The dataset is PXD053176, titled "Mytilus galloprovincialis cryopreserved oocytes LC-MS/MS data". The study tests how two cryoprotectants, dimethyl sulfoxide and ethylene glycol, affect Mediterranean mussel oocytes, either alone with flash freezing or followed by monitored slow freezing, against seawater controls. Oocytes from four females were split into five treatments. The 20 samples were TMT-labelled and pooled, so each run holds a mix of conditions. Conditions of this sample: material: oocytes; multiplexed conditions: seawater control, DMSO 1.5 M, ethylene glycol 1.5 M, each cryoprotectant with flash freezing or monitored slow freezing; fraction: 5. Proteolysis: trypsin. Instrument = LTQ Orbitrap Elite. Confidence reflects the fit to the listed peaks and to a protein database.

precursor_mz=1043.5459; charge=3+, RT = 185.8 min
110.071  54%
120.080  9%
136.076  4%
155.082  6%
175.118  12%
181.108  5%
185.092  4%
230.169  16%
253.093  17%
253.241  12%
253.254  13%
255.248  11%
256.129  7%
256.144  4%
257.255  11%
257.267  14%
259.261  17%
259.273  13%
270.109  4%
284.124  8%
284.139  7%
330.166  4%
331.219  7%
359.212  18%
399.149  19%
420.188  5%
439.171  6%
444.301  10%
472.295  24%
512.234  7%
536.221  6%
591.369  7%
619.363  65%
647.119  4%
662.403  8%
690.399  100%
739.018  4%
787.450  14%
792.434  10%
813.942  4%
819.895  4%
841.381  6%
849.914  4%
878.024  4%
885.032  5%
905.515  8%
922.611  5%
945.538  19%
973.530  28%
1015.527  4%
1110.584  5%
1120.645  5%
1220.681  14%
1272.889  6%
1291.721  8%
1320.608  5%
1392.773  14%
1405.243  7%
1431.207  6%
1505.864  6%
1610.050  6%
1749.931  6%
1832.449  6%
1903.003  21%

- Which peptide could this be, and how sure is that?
  [+229.1629]-EIFAPWHDPGEDLTATTLIYQQVVR
ID confidence: 99%
Close rivals: none

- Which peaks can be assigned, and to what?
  {"immonium H": 110.07, "immonium F": 120.08, "immonium Y": 136.08, "internal PG": 155.08, "y1": 175.12, "cleaved tag": 230.17, "internal HD": 253.09, "internal PW-CO": 256.14, "internal DPG": 270.11, "internal PGE": 284.12, "internal PW": 284.14, "internal DLT": 330.17, "a1": 331.22, "b1": 359.21, "internal DPGE": 399.15, "internal YQQ": 420.19, "internal WHD": 439.17, "a2": 444.30, "b2": 472.30, "internal PGEDL": 512.23, "internal PWHD": 536.22, "a3": 591.37, "b3": 619.36, "a4": 662.40, "b4": 690.40, "b5": 787.45, "y6": 792.43, "y7": 905.52, "a6": 945.54, "b6": 973.53, "b7": 1110.58, "y11": 1291.72, "y12": 1392.77, "y13": 1505.86, "y15": 1749.93}